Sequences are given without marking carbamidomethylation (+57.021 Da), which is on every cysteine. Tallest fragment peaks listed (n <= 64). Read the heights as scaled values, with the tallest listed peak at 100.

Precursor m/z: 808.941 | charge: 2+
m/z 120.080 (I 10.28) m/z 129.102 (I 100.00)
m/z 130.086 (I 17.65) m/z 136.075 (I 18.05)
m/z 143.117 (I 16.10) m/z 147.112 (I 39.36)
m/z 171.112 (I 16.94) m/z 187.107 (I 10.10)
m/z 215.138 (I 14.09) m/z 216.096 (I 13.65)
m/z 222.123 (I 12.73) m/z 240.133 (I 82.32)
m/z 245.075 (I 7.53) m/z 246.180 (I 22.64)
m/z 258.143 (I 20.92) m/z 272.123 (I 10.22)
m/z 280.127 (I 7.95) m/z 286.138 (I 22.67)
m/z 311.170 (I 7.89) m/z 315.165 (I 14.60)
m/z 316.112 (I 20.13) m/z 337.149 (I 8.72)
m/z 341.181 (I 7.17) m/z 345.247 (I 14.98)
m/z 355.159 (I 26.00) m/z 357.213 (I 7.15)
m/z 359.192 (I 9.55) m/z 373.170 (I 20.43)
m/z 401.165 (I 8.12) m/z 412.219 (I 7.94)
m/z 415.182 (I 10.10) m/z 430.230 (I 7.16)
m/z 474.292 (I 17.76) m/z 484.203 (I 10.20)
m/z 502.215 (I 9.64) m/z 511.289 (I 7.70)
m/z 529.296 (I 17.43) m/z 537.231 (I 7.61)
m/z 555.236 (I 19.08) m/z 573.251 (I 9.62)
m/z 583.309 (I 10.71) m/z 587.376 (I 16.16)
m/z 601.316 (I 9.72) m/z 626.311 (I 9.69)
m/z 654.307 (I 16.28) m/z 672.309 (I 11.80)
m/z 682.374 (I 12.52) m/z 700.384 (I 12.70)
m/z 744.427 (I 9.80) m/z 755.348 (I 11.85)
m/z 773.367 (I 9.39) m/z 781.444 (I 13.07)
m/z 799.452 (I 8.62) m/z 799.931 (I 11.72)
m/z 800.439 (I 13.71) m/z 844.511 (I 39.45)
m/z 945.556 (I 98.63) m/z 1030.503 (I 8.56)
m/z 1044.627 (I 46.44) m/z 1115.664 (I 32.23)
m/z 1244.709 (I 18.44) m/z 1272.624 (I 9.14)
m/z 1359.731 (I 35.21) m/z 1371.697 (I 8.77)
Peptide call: EKDEAVTGTVIEVVK
Chance of being right: 0.99
PTMs: none | Chemical formula: C70H121N17O26 | Monoisotopic mass: 1615.8669 Da | Backbone bonds with an ion: 12 of 14
Annotated peaks: 147.11 is y1; 246.18 is y2; 345.25 is y3; 474.29 is y4; 587.38 is y5; 844.51 is y8; 945.56 is y9; 1044.63 is y10; 1115.66 is y11; 1244.71 is y12; 1359.73 is y13; 744.43 is y14++; 258.14 is b2; 373.17 is b3; 502.22 is b4; 573.25 is b5; 672.31 is b6; 773.37 is b7; 1030.50 is b10; 1272.62 is b12; 1371.70 is b13; 129.10 is y1-H2O; 130.09 is y1-NH3; 240.13 is b2-H2O; 355.16 is b3-H2O; 484.20 is b4-H2O; 555.24 is b5-H2O; 654.31 is b6-H2O; 755.35 is b7-H2O; 799.93 is parent-H2O++; 143.12 is int AV-CO; 171.11 is int AV; 245.08 is int DE; 316.11 is int DEA; 359.19 is int VTGT; 415.18 is int DEAV; 800.44 is parent-H2O++ isotope

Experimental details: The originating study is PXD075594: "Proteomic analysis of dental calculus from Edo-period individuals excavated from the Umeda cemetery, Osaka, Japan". The peptides result from digestion with trypsin. For these measurements the instrument was Q Exactive Plus and fragmentation was done by HCD.